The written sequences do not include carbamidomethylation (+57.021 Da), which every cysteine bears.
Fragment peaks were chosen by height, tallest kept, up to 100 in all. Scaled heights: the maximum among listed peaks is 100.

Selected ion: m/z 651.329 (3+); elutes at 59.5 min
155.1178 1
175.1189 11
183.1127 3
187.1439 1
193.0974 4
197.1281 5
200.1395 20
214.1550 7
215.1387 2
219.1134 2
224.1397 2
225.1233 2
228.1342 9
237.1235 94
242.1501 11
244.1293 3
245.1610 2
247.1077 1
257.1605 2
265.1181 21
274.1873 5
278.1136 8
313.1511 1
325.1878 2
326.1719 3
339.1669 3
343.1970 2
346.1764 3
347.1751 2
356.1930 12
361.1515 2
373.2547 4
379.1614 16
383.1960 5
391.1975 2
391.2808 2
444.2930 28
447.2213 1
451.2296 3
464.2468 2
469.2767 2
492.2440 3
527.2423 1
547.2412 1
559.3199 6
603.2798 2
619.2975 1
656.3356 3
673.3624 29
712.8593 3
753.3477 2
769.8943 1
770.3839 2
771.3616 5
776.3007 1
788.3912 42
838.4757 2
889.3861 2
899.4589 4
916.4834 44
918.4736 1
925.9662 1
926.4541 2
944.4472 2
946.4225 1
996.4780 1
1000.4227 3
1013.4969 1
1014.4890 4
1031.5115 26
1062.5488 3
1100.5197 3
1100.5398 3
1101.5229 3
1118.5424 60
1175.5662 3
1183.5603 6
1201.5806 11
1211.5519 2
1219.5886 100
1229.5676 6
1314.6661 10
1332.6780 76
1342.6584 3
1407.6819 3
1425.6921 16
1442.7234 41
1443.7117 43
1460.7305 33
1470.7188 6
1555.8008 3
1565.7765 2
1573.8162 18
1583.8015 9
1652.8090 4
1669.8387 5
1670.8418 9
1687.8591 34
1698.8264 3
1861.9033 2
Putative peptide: TYNIQLTSDKDNDAVVR
Reliability: 99%
Close rivals: n/a
Modifications: none; Elemental formula: C82H134N24O31; Intensity explained: 87%; Neutral mass: 1950.965 Da; Residues the ladder does not order: none
Ion assignments:
175.1189: y1
274.1873: y2
373.2547: y3
444.2930: y4
559.3199: y5
673.3624: y6
788.3912: y7
916.4834: y8
1031.5115: y9
1118.5424: y10
1219.5886: y11
1332.6780: y12
1460.7305: y13
1573.8162: y14
1687.8591: y15
925.9662: y16++
265.1181: b2
379.1614: b3
492.2440: b4
257.1605: y2-NH3
656.3356: y6-NH3
770.3839: y7-H2O
771.3616: y7-NH3
899.4589: y8-NH3
1013.4969: y9-H2O
1014.4890: y9-NH3
1100.5398: y10-H2O
1101.5229: y10-NH3
1201.5806: y11-H2O
1314.6661: y12-H2O
1442.7234: y13-H2O
1443.7117: y13-NH3
1555.8008: y14-H2O
1669.8387: y15-H2O
1670.8418: y15-NH3
247.1077: b2-H2O
361.1515: b3-H2O
603.2798: b5-NH3
237.1235: a2
464.2468: a4
187.1439: int LT-CO
197.1281: int LT-H2O
200.1395: int NI-CO
214.1550: int IQ-CO
215.1387: int LT
228.1342: int NI
242.1501: int IQ
244.1293: int DK
278.1136: int YN
325.1878: int QLT-H2O
343.1970: int QLT
356.1930: int NIQ
391.1975: int YNI
469.2767: int NIQL

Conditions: Proteolysis was carried out with trypsin. Note that the instrument was Orbitrap Fusion Lumos.